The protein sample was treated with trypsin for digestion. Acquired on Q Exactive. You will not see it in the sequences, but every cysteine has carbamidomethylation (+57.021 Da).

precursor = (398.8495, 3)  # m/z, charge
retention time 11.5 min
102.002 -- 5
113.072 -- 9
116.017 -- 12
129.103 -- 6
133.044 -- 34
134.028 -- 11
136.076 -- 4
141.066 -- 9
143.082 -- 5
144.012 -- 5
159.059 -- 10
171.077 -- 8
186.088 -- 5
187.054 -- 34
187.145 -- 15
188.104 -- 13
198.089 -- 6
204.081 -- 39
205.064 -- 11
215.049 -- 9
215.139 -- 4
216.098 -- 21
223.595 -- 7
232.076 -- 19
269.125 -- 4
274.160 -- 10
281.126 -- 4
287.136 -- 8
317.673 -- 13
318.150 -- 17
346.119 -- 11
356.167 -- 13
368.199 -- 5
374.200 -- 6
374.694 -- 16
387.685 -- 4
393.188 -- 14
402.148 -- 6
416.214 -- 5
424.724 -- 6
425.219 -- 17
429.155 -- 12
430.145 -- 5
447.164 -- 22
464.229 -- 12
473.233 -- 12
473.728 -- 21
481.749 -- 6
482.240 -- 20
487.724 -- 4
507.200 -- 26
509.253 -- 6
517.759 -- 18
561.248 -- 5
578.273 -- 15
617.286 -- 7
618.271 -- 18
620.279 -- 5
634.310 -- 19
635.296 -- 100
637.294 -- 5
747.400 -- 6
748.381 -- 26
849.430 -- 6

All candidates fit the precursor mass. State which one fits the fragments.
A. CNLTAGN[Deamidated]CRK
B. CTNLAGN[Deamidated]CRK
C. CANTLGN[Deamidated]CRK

Option C, CANTLGN[Deamidated]CRK. Matching b and y ions: 4 for A, 4 for B and 12 for C.

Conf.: very strong
Fragment ions: y1-18 129.10 | a1 133.04 | AN internal 186.09 | TL-28 internal 187.15 | NT-28 internal 188.10 | NT-18 internal 198.09 | a2 204.08 | TL internal 215.14 | NT internal 216.10 | b2 232.08 | ANT-18 internal 269.13 | y4-17(2+) 281.13 | ANT internal 287.14 | y5(2+) 318.15 | b3 346.12 | y6(2+) 374.69 | y7-18(2+) 416.21 | y7(2+) 425.22 | b4-18 429.16 | b4-17 430.15 | b4 447.16 | y8-18(2+) 473.23 | y8-17(2+) 473.73 | y8(2+) 482.24 | y9(2+) 517.76 | y4-17 561.25 | y4 578.27 | y5-17 618.27 | y5 635.30 | y6 748.38 | y7 849.43